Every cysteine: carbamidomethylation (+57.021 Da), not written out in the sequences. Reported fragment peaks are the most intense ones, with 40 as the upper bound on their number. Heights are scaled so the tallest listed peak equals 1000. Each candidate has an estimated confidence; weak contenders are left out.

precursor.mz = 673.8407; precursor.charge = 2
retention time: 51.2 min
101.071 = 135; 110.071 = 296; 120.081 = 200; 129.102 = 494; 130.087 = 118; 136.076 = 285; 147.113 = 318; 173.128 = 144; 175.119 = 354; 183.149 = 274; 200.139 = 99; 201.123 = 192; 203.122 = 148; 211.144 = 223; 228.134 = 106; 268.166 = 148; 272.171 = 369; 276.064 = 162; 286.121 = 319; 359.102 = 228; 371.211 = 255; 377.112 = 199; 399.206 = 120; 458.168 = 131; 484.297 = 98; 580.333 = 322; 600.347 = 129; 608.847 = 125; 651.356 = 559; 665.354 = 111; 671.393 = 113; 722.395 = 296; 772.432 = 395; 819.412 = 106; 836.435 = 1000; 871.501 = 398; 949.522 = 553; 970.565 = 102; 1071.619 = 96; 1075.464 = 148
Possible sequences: {"CDTVVTAISAGPR": "99%"}
Mods: only the fixed ones | Chemical formula: C55H95N17O20S | Precursor error: +0.6 ppm | Intensity explained: 27% | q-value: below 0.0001 | Protein: Probable arginine--tRNA ligase, mitochondrial (Rars2, Q3U186) | Position in protein: 74-86 | Protein's organism: Mus musculus | Precursor neutral mass: 1345.667 Da | Residues whose order the peaks leave open: C1-D2, I8-G11
Identified fragments: 175.119: y1, 272.171: y2, 600.347: y6, 671.393: y7, 772.432: y8, 871.501: y9, 970.565: y10, 1071.619: y11, 276.064: b2, 377.112: b3, 359.102: b3-H2O, 458.168: b4-H2O
Probably co-isolated: MGPLINAPHLER, charge 2, m/z 674.36; its peaks: 286.121: b3, 399.206: b4, 651.356: y5, 722.395: y6, 836.435: y7, 949.522: y8

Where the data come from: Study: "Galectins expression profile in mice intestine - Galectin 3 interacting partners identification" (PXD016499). Origin (species): Mus musculus. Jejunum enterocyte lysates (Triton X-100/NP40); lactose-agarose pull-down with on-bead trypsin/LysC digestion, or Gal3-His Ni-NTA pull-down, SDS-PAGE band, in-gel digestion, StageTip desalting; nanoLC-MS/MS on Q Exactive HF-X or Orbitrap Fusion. The sample: strain: C57BL/6; material: jejunum enterocytes. Digest: trypsin. Precursors were fragmented using HCD.